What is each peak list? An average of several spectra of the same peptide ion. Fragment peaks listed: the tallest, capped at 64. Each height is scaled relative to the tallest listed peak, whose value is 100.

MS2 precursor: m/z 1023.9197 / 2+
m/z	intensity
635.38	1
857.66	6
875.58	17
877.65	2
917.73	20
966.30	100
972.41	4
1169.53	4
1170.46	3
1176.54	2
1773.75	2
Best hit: DMNETNS[Phospho]NADIKDDEKK
Estimated probability: 40%
Could also be: DMNET[Phospho]NSNADIKDDEKK, probability 20%
Peak labels for the first candidate:
635.38	1	none
857.66	6	y7-H2O
875.58	17	y7
877.65	2	none
917.73	20	y16-H3PO4²⁺
966.30	100	y16²⁺
972.41	4	y8-H2O
1169.53	4	none
1170.46	3	none
1176.54	2	none
1773.75	2	none

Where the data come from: This sample is of Plasmodium falciparum origin. Acquired with CID fragmentation. Fragments were measured at unit resolution, so match them within 0.5 m/z.